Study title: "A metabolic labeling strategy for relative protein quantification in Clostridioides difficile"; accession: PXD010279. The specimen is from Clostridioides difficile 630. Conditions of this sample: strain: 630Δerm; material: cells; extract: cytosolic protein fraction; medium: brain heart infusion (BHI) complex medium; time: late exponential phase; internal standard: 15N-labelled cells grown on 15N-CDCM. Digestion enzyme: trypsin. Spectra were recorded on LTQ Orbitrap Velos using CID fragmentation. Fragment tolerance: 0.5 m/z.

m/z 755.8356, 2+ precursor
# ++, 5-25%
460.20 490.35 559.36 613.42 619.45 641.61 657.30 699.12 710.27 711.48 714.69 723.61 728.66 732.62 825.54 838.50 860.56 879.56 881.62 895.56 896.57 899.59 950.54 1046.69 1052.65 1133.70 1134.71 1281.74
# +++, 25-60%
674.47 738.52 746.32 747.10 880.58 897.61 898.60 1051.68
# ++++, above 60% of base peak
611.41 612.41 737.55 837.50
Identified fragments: 559.36 = y5; 674.47 = y6; 837.50 = y7; 950.54 = y8; 1051.68 = y9; 1281.74 = y11; 641.61 = y11++; 699.12 = y12++; 460.20 = b4; 838.50 = y7 13C; 1052.65 = y9 13C
Best hit: NDN[Deamidated]DTLYDAQVNK (prob. 0.90) / N[Deamidated]DNDTLYDAQVNK (prob. 0.05)
Molecular formula: C62H95N17O27 | Precursor mass error: -1.1 ppm | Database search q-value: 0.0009